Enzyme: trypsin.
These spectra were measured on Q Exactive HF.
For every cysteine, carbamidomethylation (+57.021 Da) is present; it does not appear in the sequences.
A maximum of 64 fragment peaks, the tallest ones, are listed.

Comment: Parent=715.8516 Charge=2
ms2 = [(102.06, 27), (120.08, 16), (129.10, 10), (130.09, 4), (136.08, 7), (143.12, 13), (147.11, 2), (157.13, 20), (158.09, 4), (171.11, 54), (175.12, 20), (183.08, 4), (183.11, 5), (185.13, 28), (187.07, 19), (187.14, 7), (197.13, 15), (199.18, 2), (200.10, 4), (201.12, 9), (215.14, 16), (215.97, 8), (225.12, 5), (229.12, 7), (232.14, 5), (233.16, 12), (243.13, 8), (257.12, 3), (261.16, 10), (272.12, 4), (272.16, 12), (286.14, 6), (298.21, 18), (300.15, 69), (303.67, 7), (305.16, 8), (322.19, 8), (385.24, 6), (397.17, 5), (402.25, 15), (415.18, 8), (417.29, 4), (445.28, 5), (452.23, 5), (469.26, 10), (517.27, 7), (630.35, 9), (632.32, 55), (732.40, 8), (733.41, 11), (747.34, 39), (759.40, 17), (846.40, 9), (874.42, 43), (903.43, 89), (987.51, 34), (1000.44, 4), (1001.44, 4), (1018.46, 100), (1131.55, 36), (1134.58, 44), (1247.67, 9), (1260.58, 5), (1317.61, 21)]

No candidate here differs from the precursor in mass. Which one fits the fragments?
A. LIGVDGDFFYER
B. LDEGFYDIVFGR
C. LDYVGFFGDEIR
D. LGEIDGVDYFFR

Result: D, LGEIDGVDYFFR.

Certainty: confident
Assigned peaks: {"y8": 1018.46, "y7": 903.43, "b3": 300.15, "y4": 632.32, "b2": 171.11, "y5": 747.34, "y9": 1131.55, "imm E": 102.06, "y11": 1317.61, "y1": 175.12, "internal-GE": 187.07, "imm F": 120.08, "internal-EI-CO": 215.14, "a2": 143.12, "a3": 272.16, "y3": 469.26, "internal-ID-CO": 201.12, "y2-NH3": 305.16, "internal-EI": 243.13, "internal-GEID": 415.18, "y2": 322.19, "imm Y": 136.08, "internal-ID": 229.12, "internal-IDG": 286.14, "y10": 1260.58, "internal-EI-H2O": 225.12, "y7++": 452.23, "y8-NH3": 1001.44, "internal-DGV": 272.12, "y1-NH3": 158.09, "y8-H2O": 1000.44}
Probable co-eluting peptide: AIIFIDEIDAVGR, 2+, precursor 716.40. Ions: b2 185.13, y2 232.14, b3 298.21, y4 402.25, b4 445.28, y5 517.27, y6 630.35, y7 759.40, y8 874.42, y9 987.51, y10 1134.58, y11 1247.67